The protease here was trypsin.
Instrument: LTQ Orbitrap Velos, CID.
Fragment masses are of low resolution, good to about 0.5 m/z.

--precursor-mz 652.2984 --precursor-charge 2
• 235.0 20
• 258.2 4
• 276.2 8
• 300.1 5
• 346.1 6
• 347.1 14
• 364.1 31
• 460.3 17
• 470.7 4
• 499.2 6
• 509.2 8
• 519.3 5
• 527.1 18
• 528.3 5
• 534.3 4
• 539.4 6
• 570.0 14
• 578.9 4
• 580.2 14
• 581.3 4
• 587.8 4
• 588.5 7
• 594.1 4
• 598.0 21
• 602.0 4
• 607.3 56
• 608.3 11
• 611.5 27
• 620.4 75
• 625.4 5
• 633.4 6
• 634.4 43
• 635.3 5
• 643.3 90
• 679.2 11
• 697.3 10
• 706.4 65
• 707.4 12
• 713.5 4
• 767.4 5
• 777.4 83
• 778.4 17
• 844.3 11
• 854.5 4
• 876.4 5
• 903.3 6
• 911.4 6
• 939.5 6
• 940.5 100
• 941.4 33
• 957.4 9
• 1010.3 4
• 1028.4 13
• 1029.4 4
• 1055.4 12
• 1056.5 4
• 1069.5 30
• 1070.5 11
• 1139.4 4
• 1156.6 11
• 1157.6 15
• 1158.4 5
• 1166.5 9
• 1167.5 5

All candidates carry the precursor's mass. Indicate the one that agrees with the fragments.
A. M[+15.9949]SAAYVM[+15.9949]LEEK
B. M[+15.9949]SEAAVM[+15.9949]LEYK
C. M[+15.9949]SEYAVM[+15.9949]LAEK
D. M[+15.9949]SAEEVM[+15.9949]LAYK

C
Matched b and y ions per candidate: 7 for A, 8 for B, 20 for C and 5 for D.

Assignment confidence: secure
Peaks accounted for: {"235.0": "b2", "258.2": "y2-H2O", "276.2": "y2", "346.1": "b3-H2O", "347.1": "y3", "364.1": "b3", "460.3": "y4", "470.7": "y8++", "499.2": "a4", "509.2": "b4-H2O", "527.1": "b4", "578.9": "y10++", "580.2": "b5-H2O", "581.3": "b5-H2O iso1", "598.0": "b5", "607.3": "y5", "608.3": "y5 iso1", "643.3": "precursor-H2O++", "679.2": "b6-H2O", "697.3": "b6", "706.4": "y6", "707.4": "y6 iso1", "777.4": "y7", "778.4": "y7 iso1", "844.3": "b7", "939.5": "b8-H2O", "940.5": "y8", "941.4": "y8 iso1", "957.4": "b8", "1010.3": "b9-H2O", "1028.4": "b9", "1029.4": "b9 iso1", "1069.5": "y9", "1070.5": "y9 iso1", "1156.6": "y10", "1157.6": "b10", "1158.4": "b10 iso1"}